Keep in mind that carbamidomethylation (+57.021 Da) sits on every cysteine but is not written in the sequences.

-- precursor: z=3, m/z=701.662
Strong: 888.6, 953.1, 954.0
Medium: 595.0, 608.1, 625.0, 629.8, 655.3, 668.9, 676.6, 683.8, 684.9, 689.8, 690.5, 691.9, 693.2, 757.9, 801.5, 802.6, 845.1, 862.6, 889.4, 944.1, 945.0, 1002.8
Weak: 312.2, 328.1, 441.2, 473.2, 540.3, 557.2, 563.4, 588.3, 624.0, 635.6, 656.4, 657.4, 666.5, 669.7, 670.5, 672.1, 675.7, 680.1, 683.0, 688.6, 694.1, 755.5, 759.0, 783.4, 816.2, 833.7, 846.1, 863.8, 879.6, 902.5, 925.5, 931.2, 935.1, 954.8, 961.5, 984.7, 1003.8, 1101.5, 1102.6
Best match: VVESSSYYGKGYQDVEHR (confident)
Formula: C92H135N25O32
Share of listed intensity explained: 48%
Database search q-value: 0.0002
Residues whose order the peaks leave open: G9-Y12, H17-R18
Peak annotations: y2 (312.2), y3 (441.2), y4 (540.3), y5 (655.3), y6 (783.4), y10^2 (595.0), y11^2 (676.6), y12^2 (757.9), y13^2 (801.5), y14^2 (845.1), y15^2 (888.6), y16^2 (953.1), y17^3 (668.9), y16-H2O^2 (944.1), y16-H2O^3 (629.8)

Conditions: Digestion: trypsin. The fragmentation method was CID, and the measurements were made on LTQ Orbitrap Elite. Fragment tolerance: 0.5 m/z.